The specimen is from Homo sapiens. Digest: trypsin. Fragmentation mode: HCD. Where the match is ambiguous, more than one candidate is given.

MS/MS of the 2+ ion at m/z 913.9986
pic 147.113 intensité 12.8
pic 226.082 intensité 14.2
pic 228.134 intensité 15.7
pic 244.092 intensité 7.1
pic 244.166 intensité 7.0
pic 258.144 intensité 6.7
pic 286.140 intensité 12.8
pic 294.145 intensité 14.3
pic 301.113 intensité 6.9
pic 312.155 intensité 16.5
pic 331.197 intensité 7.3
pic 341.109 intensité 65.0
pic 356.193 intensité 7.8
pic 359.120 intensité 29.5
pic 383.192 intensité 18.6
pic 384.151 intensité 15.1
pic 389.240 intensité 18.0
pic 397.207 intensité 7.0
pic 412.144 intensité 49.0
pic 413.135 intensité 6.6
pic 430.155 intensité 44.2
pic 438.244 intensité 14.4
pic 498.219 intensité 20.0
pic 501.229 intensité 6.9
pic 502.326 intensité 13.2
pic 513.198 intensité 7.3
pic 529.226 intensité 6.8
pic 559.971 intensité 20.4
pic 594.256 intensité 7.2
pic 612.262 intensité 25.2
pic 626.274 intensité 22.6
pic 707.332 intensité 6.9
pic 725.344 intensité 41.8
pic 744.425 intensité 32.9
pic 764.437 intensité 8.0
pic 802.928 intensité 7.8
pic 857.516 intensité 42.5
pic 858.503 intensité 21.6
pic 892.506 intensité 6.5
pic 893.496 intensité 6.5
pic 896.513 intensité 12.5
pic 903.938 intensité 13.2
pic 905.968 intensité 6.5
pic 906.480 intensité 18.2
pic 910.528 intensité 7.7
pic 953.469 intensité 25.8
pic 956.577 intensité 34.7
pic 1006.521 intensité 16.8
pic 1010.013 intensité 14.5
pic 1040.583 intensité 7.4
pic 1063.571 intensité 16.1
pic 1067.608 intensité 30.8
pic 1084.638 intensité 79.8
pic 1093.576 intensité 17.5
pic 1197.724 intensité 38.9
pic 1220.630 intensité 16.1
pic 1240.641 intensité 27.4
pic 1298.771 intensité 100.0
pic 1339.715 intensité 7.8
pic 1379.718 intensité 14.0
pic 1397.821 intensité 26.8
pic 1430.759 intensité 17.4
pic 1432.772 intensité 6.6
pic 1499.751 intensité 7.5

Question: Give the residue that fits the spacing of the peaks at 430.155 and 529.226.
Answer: Delta = 99.071; match: valine (V) (residue mass 99.068).

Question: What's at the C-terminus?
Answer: K (lysine).

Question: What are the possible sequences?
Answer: ENDAVTIQVLNQLIQ[+0.9840]K
Estimated confidence: 0.99

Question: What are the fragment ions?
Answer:
147.11,y(1)
389.24,y(3)
502.33,y(4)
744.43,y(6)
857.52,y(7)
956.58,y(8)
1084.64,y(9)
1197.72,y(10)
1298.77,y(11)
1397.82,y(12)
244.09,b(2)
359.12,b(3)
430.16,b(4)
529.23,b(5)
258.14,y(2)-18
1067.61,y(9)-17
226.08,b(2)-18
341.11,b(3)-18
412.14,b(4)-18
413.14,b(4)-17
612.26,b(6)-18
725.34,b(7)-18
953.47,b(9)-17
501.23,a(5)
228.13,int. QV
286.14,int. DAV
301.11,int. NDA
356.19,int. LNQ

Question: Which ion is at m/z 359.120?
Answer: Assignment for m/z 359.120: b(3), i.e. the first 3 residues (END), charge 1+.

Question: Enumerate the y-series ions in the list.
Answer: y1, y3, y4, y6, y7, y8, y9, y10, y11 and y12.

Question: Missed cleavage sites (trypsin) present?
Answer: No missed cleavages.